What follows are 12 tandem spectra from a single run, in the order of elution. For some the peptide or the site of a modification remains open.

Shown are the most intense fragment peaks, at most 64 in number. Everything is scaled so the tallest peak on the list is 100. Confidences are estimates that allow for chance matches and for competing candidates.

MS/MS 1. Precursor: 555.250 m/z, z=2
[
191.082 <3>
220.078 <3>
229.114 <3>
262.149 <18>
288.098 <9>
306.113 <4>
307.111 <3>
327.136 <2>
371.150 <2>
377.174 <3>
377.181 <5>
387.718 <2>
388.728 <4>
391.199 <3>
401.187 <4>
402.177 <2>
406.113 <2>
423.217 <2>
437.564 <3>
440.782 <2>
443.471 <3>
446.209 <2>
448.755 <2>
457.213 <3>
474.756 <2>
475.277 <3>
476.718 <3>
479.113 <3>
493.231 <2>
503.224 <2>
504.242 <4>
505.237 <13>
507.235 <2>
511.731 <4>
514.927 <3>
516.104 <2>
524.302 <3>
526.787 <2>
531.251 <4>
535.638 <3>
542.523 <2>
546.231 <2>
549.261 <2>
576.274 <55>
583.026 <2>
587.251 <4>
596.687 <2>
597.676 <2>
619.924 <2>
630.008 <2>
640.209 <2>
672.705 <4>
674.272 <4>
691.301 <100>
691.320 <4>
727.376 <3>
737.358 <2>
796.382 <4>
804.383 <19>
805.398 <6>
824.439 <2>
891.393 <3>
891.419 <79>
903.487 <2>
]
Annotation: {"y2": 262.15, "y3": 377.18, "y4": 505.24, "y5": 576.27, "y6": 691.30, "y7": 804.38, "y8": 891.42, "y8++": 446.21, "y9++": 511.73, "b3": 306.11, "y6-NH3": 674.27, "y9-NH3++": 503.22, "b3-H2O": 288.10, "b4-H2O": 401.19, "b6-H2O": 587.25, "a2": 191.08}
Proposed sequence: SMSIDAQDSR, probability 99%
Bonds covered: 8 of 9; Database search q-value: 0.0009; Source protein: Cordon-bleu protein-like 1 (Cobll1, Q3UMF0)

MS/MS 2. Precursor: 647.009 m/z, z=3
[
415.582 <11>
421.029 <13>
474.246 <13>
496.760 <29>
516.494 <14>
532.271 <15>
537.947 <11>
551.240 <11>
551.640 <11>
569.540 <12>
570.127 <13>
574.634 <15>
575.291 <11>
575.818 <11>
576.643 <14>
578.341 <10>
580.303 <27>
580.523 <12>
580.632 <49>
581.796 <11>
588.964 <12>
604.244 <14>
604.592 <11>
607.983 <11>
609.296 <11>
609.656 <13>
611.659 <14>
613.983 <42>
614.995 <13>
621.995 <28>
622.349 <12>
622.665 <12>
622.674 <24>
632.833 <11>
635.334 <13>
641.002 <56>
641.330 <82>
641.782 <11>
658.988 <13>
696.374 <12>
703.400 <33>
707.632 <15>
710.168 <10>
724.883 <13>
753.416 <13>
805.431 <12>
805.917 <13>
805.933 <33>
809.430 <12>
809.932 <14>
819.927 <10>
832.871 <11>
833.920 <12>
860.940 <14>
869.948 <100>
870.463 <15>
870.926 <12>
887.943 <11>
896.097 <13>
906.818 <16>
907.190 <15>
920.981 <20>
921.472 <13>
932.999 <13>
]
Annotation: {"y9++": 496.76, "y12++": 696.37, "y14++": 805.43, "y15++": 869.95, "y15+++": 580.30, "y16+++": 613.98, "b8++": 474.25, "b10++": 581.80, "b13++": 753.42, "y15-H2O++": 860.94, "b14-H2O++": 809.93, "precursor-H2O+++": 641.00, "precursor-NH3+++": 641.33}
Proposed sequence: VTEAFKRDTNSKKMNLG, probability 90%
Bonds covered: 7 of 16; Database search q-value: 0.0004; Source protein: Aspartate aminotransferase, mitochondrial (Got2, P05202)

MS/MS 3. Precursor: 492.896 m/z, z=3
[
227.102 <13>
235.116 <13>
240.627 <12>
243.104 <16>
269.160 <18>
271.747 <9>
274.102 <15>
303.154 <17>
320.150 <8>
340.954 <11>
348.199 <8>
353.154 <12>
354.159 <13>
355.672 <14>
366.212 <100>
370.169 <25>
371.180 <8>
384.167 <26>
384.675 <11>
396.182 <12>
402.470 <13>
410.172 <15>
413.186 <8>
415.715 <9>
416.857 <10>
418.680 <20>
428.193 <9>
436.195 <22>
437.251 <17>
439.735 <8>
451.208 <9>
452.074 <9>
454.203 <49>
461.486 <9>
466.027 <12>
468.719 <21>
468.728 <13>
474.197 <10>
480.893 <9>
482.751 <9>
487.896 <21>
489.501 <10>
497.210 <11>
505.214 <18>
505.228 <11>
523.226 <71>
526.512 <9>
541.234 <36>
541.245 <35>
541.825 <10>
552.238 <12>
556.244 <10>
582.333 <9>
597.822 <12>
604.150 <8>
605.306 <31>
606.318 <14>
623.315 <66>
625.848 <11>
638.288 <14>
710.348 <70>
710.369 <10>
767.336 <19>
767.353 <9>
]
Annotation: {"y2": 269.16, "y3": 366.21, "y4": 437.25, "y6": 623.32, "y7": 710.35, "y7++": 355.67, "y9++": 468.73, "b3": 353.15, "b4": 454.20, "b5": 541.23, "b6": 638.29, "b7": 767.34, "b7++": 384.17, "b11++": 556.24, "y6-H2O": 605.31, "y6-H2O++": 303.15, "b4-H2O": 436.20, "b5-H2O": 523.23, "b8-H2O++": 418.68, "PE internal": 227.10, "PH internal": 235.12, "SEG internal": 274.10}
Proposed sequence: SQHTSPESEGAPHL, probability 99%
Bonds covered: 9 of 13; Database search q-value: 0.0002; Source protein: Epidermal growth factor receptor kinase substrate 8-like protein 2 (Eps8l2, Q99K30)

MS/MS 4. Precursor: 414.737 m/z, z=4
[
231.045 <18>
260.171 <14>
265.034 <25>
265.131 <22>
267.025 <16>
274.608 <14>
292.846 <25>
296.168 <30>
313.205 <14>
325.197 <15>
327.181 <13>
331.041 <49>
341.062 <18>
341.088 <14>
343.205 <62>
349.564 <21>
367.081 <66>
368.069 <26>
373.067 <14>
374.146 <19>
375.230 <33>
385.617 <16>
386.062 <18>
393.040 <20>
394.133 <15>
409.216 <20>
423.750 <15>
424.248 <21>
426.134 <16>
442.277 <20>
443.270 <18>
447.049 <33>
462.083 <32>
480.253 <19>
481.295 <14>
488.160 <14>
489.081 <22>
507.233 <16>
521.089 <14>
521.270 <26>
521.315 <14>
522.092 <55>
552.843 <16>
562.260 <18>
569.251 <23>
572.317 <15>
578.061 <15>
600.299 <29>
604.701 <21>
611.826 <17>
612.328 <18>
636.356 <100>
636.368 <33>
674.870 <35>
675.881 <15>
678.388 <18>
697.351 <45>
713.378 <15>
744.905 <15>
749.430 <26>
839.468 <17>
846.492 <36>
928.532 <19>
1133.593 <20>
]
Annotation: {"y3": 343.21, "y4": 442.28, "y6": 636.36, "y7": 749.43, "y8": 846.49, "y8++": 423.75, "y11": 1133.59, "y13++": 674.87, "y3-H2O": 325.20, "PKSTGE internal": 600.30}
Proposed sequence: LPPKSTGEPLGHVPAR, probability 90%
Bonds covered: 7 of 15; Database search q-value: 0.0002; Source protein: Lipoma-preferred partner homolog (Lpp, Q8BFW7)

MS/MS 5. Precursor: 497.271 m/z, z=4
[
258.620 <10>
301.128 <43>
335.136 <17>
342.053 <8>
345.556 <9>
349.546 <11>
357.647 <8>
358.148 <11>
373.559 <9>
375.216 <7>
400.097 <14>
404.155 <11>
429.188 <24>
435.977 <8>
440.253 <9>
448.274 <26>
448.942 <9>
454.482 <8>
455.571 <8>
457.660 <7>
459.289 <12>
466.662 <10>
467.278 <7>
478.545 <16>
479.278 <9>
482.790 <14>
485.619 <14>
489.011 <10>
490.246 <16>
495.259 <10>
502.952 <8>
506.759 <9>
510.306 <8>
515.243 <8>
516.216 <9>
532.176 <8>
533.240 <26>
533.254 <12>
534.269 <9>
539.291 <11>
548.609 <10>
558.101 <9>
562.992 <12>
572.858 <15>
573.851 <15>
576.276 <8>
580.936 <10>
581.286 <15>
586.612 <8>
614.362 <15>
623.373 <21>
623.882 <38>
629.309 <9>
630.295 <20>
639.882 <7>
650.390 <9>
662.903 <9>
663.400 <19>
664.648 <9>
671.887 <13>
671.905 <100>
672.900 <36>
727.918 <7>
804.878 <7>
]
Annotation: {"y9++": 572.86, "y10++": 623.37, "y11++": 671.91, "y11+++": 448.27, "b2": 301.13, "b3": 358.15, "b4": 429.19, "b5": 516.22, "y5-NH3": 614.36, "y11-H2O++": 662.90, "y11-NH3++": 663.40}
Proposed sequence: YHGASQPTQTKRRLMLV, probability 90%
Bonds covered: 7 of 16; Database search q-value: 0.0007; Source protein: Calcium uptake protein 1, mitochondrial (Micu1, Q8VCX5)

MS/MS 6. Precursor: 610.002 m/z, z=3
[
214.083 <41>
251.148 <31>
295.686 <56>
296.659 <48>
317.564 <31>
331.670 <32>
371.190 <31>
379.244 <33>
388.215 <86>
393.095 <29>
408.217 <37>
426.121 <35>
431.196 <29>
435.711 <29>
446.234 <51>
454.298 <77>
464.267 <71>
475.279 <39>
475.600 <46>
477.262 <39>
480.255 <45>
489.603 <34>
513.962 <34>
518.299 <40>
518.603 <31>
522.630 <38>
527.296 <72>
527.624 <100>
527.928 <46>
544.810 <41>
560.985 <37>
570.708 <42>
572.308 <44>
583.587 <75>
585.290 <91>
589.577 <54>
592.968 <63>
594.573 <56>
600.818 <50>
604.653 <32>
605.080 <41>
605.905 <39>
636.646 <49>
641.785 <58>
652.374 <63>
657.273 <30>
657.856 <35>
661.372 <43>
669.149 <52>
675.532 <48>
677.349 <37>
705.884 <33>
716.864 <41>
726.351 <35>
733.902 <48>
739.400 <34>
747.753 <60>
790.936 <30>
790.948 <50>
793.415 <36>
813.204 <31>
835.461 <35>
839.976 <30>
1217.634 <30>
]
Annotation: {"y9++": 527.30, "y15+++": 572.31, "b2": 251.15, "b3": 379.24, "b7++": 388.22, "b12++": 677.35, "b13++": 733.90, "b15++": 839.98, "y13-NH3++": 716.86, "b4-H2O": 475.28}
Proposed sequence: IHKNPNASEPKHLLVM, probability 90%
Bonds covered: 7 of 15; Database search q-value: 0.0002; Source protein: Sodium/potassium-transporting ATPase subunit alpha-1 (Atp1a1, Q8VDN2)

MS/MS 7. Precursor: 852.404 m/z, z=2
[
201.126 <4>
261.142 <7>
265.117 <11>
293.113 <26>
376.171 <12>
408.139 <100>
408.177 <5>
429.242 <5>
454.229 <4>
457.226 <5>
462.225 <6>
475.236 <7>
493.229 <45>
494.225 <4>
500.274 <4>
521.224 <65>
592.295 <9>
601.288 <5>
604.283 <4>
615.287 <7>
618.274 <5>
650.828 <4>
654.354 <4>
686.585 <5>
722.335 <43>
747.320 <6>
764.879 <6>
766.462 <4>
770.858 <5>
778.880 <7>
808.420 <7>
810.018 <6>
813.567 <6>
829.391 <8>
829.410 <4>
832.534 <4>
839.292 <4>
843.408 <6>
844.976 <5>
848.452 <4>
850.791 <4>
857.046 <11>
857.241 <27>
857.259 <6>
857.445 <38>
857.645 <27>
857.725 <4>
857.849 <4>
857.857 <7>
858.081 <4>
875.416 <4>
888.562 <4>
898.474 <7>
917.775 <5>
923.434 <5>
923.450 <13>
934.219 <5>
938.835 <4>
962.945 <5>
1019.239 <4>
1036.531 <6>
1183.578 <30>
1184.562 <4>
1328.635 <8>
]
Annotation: {"y2": 261.14, "y3": 376.17, "y4": 475.24, "y5": 604.28, "y7": 829.39, "y10": 1183.58, "y10++": 592.30, "b2": 293.11, "b3": 408.14, "b4": 521.22, "b5": 618.27, "b6": 747.32, "b7": 875.42, "b10++": 615.29, "b11": 1328.64, "b12++": 722.34, "b13++": 778.88, "y4-H2O": 457.23, "a2": 265.12, "a4": 493.23, "precursor-H2O++": 843.41, "PQEV internal": 454.23}
Proposed sequence: YEDLPEKPQEVDLE, probability 99%
Bonds covered: 11 of 13; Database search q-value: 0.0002; Source protein: Acyl-coenzyme A amino acid N-acyltransferase 2 (Acnat2, Q8BGG9)

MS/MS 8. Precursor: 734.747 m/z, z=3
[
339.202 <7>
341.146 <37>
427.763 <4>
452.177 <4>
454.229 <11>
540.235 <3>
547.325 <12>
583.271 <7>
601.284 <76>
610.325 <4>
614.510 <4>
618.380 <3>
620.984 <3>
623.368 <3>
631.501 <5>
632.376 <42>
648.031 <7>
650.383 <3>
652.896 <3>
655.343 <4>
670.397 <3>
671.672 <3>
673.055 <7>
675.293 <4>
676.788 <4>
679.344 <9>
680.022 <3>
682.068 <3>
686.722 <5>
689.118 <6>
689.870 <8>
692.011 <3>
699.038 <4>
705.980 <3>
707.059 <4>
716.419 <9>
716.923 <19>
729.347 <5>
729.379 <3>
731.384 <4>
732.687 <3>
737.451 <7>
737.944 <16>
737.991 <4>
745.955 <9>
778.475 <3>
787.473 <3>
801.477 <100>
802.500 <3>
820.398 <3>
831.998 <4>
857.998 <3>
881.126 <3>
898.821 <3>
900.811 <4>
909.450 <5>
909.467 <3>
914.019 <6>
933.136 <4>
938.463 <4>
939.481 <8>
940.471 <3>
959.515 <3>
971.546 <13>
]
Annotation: {"y5": 601.28, "y6": 729.35, "y8": 939.48, "b14++": 632.38, "b16++": 737.45, "b17++": 801.48, "b19++": 914.02, "b20++": 971.55, "y5-H2O": 583.27, "y19-NH3++": 959.52, "b14-H2O++": 623.37, "PLQ internal": 339.20, "PQD internal": 341.15, "PQDL internal": 454.23, "PLQPQD internal": 679.34}
Proposed sequence: VAPKVKTSAAPGGVPLQPQDLE, probability 60%; other, probability 40%

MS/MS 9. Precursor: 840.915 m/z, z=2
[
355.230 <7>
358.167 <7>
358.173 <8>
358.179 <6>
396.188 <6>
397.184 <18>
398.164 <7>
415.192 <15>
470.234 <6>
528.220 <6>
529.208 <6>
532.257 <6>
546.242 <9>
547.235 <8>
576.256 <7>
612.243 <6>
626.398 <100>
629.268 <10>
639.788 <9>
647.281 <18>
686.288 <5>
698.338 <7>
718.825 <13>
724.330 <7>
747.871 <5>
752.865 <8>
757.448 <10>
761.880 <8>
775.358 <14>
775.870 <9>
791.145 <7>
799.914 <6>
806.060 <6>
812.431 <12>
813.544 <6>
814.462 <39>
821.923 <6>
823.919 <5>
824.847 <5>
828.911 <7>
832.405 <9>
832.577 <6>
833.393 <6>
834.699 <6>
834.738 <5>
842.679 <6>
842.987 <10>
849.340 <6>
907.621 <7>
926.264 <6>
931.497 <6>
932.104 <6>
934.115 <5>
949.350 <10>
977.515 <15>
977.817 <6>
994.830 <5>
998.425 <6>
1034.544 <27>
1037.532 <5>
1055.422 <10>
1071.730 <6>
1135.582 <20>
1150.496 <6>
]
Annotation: {"y5": 626.40, "y6": 757.45, "y7": 814.46, "y8": 977.52, "y9": 1034.54, "y10": 1135.58, "y14++": 761.88, "b4": 358.17, "b5": 415.19, "b6": 546.24, "b7": 647.28, "b11": 1055.42, "b14++": 718.83, "b15++": 775.36, "y14-H2O++": 752.87, "b5-H2O": 397.18, "b5-NH3": 398.16, "b6-H2O": 528.22, "b6-NH3": 529.21, "b7-H2O": 629.27, "b8-H2O": 686.29, "b9-H2O": 849.34, "precursor-NH3++": 832.41}
Proposed sequence: ASQAGMTGYGMPRQIL, probability 99%
Bonds covered: 11 of 15; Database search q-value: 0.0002; Source protein: Transgelin-2 (Tagln2, Q9WVA4)

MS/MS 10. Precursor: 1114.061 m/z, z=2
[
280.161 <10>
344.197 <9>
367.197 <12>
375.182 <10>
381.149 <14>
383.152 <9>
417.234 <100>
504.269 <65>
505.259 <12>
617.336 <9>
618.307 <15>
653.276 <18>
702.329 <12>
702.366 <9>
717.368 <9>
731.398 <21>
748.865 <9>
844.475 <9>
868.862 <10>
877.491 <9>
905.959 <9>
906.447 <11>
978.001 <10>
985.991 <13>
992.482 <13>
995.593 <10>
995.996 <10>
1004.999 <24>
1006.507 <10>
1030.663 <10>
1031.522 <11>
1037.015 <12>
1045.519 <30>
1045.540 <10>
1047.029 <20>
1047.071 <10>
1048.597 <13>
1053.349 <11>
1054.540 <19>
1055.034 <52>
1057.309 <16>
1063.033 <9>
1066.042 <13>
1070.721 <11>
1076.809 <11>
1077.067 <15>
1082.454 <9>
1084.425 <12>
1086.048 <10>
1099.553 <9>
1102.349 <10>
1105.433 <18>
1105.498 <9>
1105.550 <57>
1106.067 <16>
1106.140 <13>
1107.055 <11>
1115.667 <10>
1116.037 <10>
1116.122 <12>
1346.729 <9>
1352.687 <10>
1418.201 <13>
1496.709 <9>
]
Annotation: {"y4": 417.23, "y5": 504.27, "y6": 618.31, "y7": 731.40, "y8": 844.48, "b4": 375.18, "b6": 653.28, "b13": 1496.71, "b13++": 748.87, "b16++": 905.96, "b18++": 1005.00, "b19++": 1054.54, "y19-NH3++": 1055.03, "b18-H2O++": 996.00, "b19-H2O++": 1045.52, "precursor-NH3++": 1105.55}
Proposed sequence: TTATYDPKTQEFILNSPTVT, probability 90%
Bonds covered: 9 of 19; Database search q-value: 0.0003

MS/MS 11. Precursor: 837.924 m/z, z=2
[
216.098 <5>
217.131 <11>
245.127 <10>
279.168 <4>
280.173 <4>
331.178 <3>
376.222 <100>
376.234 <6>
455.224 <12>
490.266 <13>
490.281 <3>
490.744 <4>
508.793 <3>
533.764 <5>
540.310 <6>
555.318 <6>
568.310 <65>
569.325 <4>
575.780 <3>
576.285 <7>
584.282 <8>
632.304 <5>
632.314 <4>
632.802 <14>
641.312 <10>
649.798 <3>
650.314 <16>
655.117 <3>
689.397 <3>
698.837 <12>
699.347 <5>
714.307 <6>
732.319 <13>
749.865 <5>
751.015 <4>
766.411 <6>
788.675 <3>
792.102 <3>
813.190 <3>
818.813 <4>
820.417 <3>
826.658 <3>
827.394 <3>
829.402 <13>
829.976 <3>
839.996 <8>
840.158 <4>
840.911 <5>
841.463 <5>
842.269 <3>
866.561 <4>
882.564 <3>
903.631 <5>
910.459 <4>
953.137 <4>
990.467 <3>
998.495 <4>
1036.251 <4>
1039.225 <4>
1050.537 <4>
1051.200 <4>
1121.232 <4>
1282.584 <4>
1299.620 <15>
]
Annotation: {"y2": 279.17, "y3": 376.22, "y4": 490.27, "b5": 455.22, "b6": 568.31, "b8": 766.41, "b10": 910.46, "b14": 1299.62, "b14-NH3": 1282.58, "a6": 540.31, "precursor-NH3++": 829.40, "TN internal": 216.10, "PF internal": 245.13}
Proposed sequence: APTGQLPTGSSSTNPFL, probability 90%
Bonds covered: 7 of 16; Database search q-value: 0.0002; Source protein: Arf-GAP domain and FG repeat-containing protein 1 (Agfg1, Q8K2K6)

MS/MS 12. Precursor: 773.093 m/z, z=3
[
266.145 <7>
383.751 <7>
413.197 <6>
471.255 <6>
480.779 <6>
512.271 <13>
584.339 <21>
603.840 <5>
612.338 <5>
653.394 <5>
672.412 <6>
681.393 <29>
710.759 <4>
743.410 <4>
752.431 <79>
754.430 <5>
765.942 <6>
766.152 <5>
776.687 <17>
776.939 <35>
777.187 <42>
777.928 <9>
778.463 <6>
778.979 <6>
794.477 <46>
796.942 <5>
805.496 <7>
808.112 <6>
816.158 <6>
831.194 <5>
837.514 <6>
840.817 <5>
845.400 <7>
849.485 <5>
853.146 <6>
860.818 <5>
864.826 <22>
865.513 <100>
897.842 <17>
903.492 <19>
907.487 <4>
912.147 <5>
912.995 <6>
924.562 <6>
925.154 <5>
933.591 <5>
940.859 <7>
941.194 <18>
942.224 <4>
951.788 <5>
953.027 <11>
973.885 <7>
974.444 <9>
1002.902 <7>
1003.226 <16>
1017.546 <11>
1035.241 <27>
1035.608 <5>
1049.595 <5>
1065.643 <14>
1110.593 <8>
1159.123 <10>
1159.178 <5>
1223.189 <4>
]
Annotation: {"y12++": 672.41, "y16++": 903.49, "y17++": 953.03, "y18++": 1017.55, "y20++": 1110.59, "b4": 413.20, "b5": 512.27, "b8": 845.40, "b9": 974.44, "b3-H2O": 266.15, "precursor++": 1159.12}
Proposed sequence: PSVEVFEGEPGKKVNLAELFK, probability 90%
Bonds covered: 6 of 20; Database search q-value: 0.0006; Source protein: Peroxiredoxin-5, mitochondrial (Prdx5, P99029)

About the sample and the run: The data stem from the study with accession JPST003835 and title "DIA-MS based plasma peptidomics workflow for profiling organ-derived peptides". Taxon: Mus musculus. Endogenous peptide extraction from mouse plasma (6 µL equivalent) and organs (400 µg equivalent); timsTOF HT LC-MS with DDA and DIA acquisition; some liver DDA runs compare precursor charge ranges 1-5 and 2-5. Sample conditions: material: kidney; extract: endogenous peptide extract. There was no protease digestion in this experiment. MS used: timsTOF HT.